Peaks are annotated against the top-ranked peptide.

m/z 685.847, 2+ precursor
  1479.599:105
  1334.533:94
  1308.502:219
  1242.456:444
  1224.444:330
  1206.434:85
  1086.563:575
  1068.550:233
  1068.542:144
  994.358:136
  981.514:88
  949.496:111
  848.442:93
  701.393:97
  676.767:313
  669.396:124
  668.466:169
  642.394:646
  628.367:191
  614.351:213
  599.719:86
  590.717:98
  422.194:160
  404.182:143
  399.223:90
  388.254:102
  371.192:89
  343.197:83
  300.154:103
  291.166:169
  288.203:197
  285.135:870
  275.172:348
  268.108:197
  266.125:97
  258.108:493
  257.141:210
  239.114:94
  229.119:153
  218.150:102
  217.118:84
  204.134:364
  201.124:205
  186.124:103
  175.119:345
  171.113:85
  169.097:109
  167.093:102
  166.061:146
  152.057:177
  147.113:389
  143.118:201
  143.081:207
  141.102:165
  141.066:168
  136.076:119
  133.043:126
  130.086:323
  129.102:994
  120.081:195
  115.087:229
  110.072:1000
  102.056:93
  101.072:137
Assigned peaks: {"147.113": "y1", "218.150": "y2", "614.351": "y5", "949.496": "y8", "1086.563": "y9", "285.135": "b2", "422.194": "b3", "129.102": "y1-H2O", "130.086": "y1-NH3", "201.124": "y2-NH3", "1068.550": "y9-H2O", "404.182": "b3-H2O", "257.141": "a2", "371.192": "E[+57.0215]IA internal", "110.072": "immonium H", "120.081": "immonium F"}
Assignment: FHHTFSPE[+57.0215]IAK (confidence 0.45); anything else (confidence 0.55)

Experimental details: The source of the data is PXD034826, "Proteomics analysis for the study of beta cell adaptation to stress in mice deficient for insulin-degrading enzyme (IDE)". Organism(s): Mus musculus. Islets (~100 per mouse) lysed in RIPA, ethanol-precipitated, reduced/alkylated (TCEP/CAA), trypsin digested; nanoLC on 50 cm C18 column, 180 min gradient, Q Exactive Plus, top-10 data-dependent HCD, triplicate injections. Sample details: strain: NOD; material: pancreatic islets. The digest was prepared with trypsin. Note that fragments of known charge are reported as if singly charged.